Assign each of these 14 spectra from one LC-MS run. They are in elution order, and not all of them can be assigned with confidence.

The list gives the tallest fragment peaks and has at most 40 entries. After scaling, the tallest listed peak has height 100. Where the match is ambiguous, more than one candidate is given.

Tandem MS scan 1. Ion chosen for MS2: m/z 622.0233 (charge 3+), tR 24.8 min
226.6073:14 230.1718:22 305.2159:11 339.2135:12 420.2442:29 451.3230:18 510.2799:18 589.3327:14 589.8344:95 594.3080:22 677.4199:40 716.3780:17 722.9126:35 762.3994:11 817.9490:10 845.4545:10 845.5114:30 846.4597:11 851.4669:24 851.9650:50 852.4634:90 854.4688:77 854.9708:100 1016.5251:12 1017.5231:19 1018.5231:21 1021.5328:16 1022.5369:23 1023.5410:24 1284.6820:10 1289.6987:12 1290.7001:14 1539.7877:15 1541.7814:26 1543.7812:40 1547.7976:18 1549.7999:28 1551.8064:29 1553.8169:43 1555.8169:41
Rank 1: [TMTpro]-DSSPATRPAPEK[TMTpro]
Confidence: secure, 99%
Could also be: none
Calculated monoisotopic mass: 1863.0347 Da
Peak annotations:
tag ion: 305.2159
y3++: 339.2135
b1: 420.2442
y1: 451.3230
b7++: 510.2799
b3: 594.3080
y3: 677.4199
y11++: 722.9126
b5: 762.3994
y5: 845.5114

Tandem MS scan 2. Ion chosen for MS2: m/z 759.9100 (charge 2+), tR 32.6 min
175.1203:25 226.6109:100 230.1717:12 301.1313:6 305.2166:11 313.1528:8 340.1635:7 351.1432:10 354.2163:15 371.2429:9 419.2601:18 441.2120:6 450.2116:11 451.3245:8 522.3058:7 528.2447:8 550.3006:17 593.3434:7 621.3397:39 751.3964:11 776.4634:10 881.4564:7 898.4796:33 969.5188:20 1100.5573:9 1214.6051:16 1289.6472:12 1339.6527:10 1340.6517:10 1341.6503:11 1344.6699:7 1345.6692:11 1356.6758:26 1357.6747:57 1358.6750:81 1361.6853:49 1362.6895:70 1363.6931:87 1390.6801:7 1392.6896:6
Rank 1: [TMTpro]-NMAPSQQSPVR
Confidence: secure, 99%
Could also be: none
Calculated monoisotopic mass: 1517.7945 Da
Peak annotations:
y1: 175.1203
tag ion: 305.2166
internal-PSQ: 313.1528
y3-NH3: 354.2163
y3: 371.2429
b1: 419.2601
internal-PSQQ: 441.2120
a2: 522.3058
internal-PSQQS: 528.2447
b2: 550.3006
a3: 593.3434
b3: 621.3397
prec-NH3++: 751.3964
y8-NH3: 881.4564
y8: 898.4796
y9: 969.5188
y10: 1100.5573

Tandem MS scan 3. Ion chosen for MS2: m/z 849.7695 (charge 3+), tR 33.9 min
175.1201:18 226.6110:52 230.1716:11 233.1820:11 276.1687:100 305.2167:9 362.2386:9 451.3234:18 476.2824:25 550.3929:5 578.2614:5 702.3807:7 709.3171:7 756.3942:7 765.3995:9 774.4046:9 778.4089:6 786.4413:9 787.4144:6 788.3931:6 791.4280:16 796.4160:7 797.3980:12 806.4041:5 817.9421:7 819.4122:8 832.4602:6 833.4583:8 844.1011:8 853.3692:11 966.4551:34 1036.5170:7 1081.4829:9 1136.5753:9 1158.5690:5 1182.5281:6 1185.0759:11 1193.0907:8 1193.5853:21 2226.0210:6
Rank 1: [TMTpro]-GNPESSGK[TMTpro]TDLGSSSSGDTR
Confidence: secure, 99%
Could also be: none
Calculated monoisotopic mass: 2546.2705 Da
Peak annotations:
y1: 175.1201
y2: 276.1687
tag ion: 305.2167
b1: 362.2386
b2: 476.2824
b4: 702.3807
y7: 709.3171
b10++: 791.4280
prec-NH3+++: 844.1011
y9: 853.3692
y10: 966.4551
y18++: 1036.5170
y11: 1081.4829
b18++: 1136.5753
y12: 1182.5281

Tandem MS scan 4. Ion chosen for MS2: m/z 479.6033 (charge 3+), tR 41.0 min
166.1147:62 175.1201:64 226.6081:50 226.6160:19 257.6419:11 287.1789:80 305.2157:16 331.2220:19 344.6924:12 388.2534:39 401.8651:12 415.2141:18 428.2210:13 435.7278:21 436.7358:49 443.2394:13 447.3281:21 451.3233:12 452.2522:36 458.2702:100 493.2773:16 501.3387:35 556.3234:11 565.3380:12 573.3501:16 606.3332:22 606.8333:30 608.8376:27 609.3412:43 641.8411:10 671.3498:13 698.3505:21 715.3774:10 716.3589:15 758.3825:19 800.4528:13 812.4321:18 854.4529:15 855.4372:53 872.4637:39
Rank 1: [TMTpro]-M[Oxidation]IPSDLERR
Confidence: secure, 99%
Could also be: none
Calculated monoisotopic mass: 1435.7778 Da
Peak annotations:
y2++: 166.1147
y1: 175.1201
y4++: 287.1789
tag ion: 305.2157
y2: 331.2220
y5++: 344.6924
y7-NH3++: 428.2210
y7++: 436.7358
y3-NH3: 443.2394
b1: 452.2522
prec-CH4SO+++: 458.2702
y8++: 493.2773
b2-CH4SO: 501.3387
y4-NH3: 556.3234
b2: 565.3380
y4: 573.3501
y5-NH3: 671.3498
internal-PSDLER: 698.3505
y6-NH3: 758.3825
b5-CH4SO: 800.4528
y7-H2O: 854.4529
y7-NH3: 855.4372
y7: 872.4637

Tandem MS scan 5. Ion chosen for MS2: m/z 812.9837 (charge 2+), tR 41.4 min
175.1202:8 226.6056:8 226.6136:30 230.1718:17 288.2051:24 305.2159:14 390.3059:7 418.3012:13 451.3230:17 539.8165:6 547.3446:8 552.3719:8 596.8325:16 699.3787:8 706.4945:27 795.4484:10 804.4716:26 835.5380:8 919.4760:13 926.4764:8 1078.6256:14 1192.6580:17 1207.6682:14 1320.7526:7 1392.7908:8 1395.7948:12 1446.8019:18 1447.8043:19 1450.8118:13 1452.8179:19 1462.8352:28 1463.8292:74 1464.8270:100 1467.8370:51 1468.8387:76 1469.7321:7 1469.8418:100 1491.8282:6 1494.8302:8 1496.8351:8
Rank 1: [TMTpro]-IENEEVRK[TMTpro]
Confidence: secure, 99%
Could also be: none
Calculated monoisotopic mass: 1623.9441 Da
Peak annotations:
tag ion: 305.2159
a1: 390.3059
b1: 418.3012
y1: 451.3230
y6++: 539.8165
b2: 547.3446
y3: 706.4945
prec-NH3++: 804.4716
y4: 835.5380
b5: 919.4760
y6: 1078.6256
y7: 1207.6682

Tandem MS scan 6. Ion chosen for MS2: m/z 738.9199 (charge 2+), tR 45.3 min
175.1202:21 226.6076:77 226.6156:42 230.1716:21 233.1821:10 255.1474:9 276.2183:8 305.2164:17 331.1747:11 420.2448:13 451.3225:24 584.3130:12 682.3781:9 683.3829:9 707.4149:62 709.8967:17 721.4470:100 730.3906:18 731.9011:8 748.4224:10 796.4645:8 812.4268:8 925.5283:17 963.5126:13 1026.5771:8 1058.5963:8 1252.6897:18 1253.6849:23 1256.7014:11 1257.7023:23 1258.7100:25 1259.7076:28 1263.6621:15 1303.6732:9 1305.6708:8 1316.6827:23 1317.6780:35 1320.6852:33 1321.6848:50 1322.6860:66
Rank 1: [TMTpro]-DYVESQK[TMTpro]
Confidence: probable, 90%
Could also be: none
Calculated monoisotopic mass: 1475.8117 Da
Peak annotations:
tag ion: 305.2164
b1: 420.2448
y1: 451.3225
b3: 682.3781
prec-NH3++: 730.3906

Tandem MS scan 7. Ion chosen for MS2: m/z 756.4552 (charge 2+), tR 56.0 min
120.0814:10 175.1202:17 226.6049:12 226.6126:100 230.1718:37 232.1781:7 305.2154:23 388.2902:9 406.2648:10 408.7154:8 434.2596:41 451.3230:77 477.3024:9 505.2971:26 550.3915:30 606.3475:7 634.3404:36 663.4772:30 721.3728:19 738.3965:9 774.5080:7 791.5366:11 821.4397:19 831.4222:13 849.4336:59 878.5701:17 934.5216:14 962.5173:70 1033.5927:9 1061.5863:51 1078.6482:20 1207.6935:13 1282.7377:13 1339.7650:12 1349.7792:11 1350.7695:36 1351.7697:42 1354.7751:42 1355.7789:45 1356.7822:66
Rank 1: [TMTpro]-EAESQLVK[TMTpro]
Confidence: secure, 99%
Could also be: none
Calculated monoisotopic mass: 1510.8852 Da
Peak annotations:
tag ion: 305.2154
a1: 406.2648
b1: 434.2596
y1: 451.3230
a2: 477.3024
b2: 505.2971
y2: 550.3915
a3: 606.3475
b3: 634.3404
y3: 663.4772
b4: 721.3728
y4-NH3: 774.5080
y4: 791.5366
a5: 821.4397
b5-H2O: 831.4222
b5: 849.4336
y5: 878.5701
a6: 934.5216
b6: 962.5173
a7: 1033.5927
b7: 1061.5863
y7: 1078.6482

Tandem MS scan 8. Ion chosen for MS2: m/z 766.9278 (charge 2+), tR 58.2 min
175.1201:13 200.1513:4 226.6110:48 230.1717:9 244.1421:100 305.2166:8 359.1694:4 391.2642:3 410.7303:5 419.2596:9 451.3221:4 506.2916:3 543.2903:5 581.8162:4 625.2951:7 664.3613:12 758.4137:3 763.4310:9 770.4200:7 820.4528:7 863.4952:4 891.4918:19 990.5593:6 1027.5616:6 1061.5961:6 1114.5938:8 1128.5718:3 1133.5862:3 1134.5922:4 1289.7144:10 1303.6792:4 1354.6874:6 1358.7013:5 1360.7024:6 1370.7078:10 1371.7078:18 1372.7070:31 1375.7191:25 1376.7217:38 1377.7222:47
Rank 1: [TMTpro]-SNGSLGLQPEAR
Confidence: favoured, 65%
Could also be: [TMTpro]-NSGSLGLQPEAR - outside chance, 25%
Two adjacent residues could be the other way round.
Peak annotations for the leading candidate:
y1: 175.1201
tag ion: 305.2166
b2: 506.2916
prec-NH3++: 758.4137
b5: 763.4310
y7: 770.4200
b6: 820.4528
y10: 1027.5616
b8: 1061.5961

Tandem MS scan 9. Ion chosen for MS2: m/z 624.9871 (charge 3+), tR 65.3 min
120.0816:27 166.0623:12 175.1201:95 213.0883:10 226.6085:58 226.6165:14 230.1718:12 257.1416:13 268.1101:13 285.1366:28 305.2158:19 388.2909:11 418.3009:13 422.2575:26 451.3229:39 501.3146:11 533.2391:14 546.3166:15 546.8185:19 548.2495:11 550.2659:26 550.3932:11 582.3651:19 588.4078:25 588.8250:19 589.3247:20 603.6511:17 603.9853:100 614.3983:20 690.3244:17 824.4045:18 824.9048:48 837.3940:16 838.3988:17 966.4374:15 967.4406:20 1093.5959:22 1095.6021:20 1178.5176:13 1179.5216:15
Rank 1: [TMTpro]-RGLPDEFGM[Oxidation]PYDR
Confidence: probable, 90%
Could also be: none
Calculated monoisotopic mass: 1871.9161 Da
Peak annotations:
immonium F: 120.0816
y1: 175.1201
tag ion: 305.2158
b5++: 422.2575
b2-NH3: 501.3146
y4-NH3: 533.2391
y4: 550.2659
b8++: 588.8250
b8++ isotope: 589.3247
prec-CH4SO+++: 603.6511
b3-NH3: 614.3983
y6-CH4SO: 690.3244
y7-CH4SO: 837.3940
y7-CH4SO isotope: 838.3988
y8-CH4SO: 966.4374
y10-CH4SO: 1178.5176
y10-CH4SO isotope: 1179.5216

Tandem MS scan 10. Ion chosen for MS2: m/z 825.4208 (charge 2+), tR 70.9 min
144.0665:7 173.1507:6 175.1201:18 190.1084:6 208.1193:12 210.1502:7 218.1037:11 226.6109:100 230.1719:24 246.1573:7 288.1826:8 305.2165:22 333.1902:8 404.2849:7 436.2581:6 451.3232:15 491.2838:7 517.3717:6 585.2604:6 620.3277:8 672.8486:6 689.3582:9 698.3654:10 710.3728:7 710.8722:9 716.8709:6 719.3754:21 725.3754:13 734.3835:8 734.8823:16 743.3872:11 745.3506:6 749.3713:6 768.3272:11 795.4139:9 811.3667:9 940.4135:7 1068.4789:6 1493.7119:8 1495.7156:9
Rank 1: [TMTpro]-MEMDEQMK[TMTpro]
Confidence: probable, 90%
Could also be: none
Calculated monoisotopic mass: 1648.8120 Da
Peak annotations:
tag ion: 305.2165
b1: 436.2581
y1: 451.3232
b4: 811.3667
b5: 940.4135
b6: 1068.4789

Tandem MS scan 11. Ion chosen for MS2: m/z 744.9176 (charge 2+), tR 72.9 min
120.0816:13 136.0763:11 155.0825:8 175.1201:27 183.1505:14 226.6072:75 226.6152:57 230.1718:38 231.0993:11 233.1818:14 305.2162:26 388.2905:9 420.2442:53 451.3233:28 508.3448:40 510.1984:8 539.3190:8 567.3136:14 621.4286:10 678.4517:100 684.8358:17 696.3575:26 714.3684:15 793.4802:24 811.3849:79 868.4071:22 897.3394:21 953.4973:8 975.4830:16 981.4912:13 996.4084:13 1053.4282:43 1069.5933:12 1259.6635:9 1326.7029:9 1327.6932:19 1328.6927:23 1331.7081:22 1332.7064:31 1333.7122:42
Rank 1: [TMTpro]-DFEDGIGK[TMTpro]
Confidence: secure, 99%
Could also be: none
Calculated monoisotopic mass: 1487.8117 Da
Peak annotations:
immonium F: 120.0816
tag ion: 305.2162
b1: 420.2442
y1: 451.3233
y2: 508.3448
a2: 539.3190
b2: 567.3136
y3: 621.4286
y4: 678.4517
b3: 696.3575
y5: 793.4802
b4: 811.3849
b5: 868.4071
a6: 953.4973
b6: 981.4912
y7: 1069.5933

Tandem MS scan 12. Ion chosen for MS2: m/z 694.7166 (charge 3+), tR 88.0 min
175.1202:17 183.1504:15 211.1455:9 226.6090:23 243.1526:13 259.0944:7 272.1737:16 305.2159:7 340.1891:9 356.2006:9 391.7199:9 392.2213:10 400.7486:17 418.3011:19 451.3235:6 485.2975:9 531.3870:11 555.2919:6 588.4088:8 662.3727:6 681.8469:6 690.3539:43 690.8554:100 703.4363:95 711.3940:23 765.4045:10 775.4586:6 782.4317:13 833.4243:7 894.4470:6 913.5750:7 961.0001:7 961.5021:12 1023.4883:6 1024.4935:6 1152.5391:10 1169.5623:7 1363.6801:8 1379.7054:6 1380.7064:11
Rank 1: [TMTpro]-LLGDPLEEEAPEGRPR
Confidence: secure, 99%
Could also be: none
Calculated monoisotopic mass: 2081.1078 Da
Peak annotations:
y1: 175.1202
internal-PL-CO: 183.1504
internal-PL: 211.1455
y4++: 243.1526
internal-EE: 259.0944
y2: 272.1737
tag ion: 305.2159
internal-PLE: 340.1891
y6++: 356.2006
y7++: 391.7199
b1: 418.3011
y4: 485.2975
b2: 531.3870
b3: 588.4088
y12-NH3++: 681.8469
y12++: 690.3539
b4: 703.4363
y6: 711.3940
y7-NH3: 765.4045
y7: 782.4317
y8-NH3: 894.4470
b6: 913.5750
y9-NH3: 1023.4883
y9-NH3 isotope: 1024.4935
y10-NH3: 1152.5391
y10: 1169.5623
y12: 1379.7054

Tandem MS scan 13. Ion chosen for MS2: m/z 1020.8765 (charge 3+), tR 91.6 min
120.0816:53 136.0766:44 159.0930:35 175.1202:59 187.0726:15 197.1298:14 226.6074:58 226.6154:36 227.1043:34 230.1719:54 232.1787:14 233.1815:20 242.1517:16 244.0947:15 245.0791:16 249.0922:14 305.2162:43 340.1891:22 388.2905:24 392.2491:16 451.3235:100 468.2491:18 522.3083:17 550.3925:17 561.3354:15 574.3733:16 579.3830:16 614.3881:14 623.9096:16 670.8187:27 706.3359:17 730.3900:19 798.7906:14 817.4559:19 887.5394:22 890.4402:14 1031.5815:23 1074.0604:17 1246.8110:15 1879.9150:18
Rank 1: [Acetyl]-SGEDEQQEQTIAEDLVVTK[TMTpro]YK[TMTpro]
Confidence: probable, 90%
Could also be: none
Calculated monoisotopic mass: 3059.5796 Da
Peak annotations:
immonium Y: 136.0766
b2: 187.0726
tag ion: 305.2162
y1: 451.3235
y4++: 574.3733
y2: 614.3881
y5++: 623.9096
y10++: 887.5394
y5: 1246.8110

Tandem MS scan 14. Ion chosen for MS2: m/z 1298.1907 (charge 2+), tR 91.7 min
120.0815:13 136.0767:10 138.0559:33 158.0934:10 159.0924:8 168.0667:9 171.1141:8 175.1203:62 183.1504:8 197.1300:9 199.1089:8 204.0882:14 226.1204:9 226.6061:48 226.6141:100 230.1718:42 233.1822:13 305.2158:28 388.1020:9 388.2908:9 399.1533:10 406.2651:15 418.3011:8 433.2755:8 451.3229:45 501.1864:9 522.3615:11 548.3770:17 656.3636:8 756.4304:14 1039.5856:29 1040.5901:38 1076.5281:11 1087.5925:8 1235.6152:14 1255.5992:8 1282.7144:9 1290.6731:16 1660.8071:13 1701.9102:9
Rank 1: [TMTpro]-TSYQSLTELNDSPVPLELER
Confidence: probable, 90%
Could also be: none
Calculated monoisotopic mass: 2594.3400 Da
Peak annotations:
immonium Y: 136.0767
y1-NH3: 158.0934
y1: 175.1203
tag ion: 305.2158
b1: 406.2651
b3: 656.3636
y6: 756.4304
y9: 1039.5856

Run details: Taxonomy: Mus musculus. Sample conditions: run type: fraction series; material: neocortex; fraction: basic pH fraction 54. The protein sample was treated with trypsin for digestion. The instrument in this experiment was Orbitrap Exploris 480; ions were fragmented by HCD.